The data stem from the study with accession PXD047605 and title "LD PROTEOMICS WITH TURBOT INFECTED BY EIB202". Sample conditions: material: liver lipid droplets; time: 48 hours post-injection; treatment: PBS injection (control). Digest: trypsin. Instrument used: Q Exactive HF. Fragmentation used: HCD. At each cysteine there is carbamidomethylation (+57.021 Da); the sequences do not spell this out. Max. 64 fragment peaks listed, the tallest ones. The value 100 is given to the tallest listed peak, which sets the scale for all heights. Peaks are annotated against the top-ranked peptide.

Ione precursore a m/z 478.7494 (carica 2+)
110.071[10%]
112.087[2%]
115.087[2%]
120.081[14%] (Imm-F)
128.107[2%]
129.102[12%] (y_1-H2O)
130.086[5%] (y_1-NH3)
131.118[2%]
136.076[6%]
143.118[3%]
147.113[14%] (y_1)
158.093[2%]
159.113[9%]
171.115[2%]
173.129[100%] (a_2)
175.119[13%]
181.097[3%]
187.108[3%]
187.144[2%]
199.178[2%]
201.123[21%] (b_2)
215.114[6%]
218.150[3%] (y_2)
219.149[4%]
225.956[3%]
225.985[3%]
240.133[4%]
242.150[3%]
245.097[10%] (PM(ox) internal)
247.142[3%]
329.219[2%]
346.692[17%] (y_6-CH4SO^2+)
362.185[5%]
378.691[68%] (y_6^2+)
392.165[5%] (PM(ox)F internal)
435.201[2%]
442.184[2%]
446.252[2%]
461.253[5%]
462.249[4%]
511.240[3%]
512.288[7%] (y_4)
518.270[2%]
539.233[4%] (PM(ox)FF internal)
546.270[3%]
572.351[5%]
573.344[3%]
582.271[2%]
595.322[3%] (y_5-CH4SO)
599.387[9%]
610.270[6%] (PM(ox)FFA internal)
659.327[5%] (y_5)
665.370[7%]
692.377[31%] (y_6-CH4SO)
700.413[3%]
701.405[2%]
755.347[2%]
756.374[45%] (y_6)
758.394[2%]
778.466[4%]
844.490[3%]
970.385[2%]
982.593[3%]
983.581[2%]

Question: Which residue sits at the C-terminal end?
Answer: The residue is lysine (K).

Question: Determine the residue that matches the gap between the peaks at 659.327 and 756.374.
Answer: They sit 97.047 apart, and that matches proline (P) (residue mass 97.053).

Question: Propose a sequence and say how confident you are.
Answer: SLPM(ox)FFAK (98%)

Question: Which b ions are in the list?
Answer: b2.

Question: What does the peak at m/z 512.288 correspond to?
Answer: You are looking at y_4 at m/z 512.288, which corresponds to the last 4 residues (FFAK), charge 1+.

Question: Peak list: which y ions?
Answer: y1, y2, y4, y5 and y6.

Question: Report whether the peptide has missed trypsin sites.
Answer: It has none.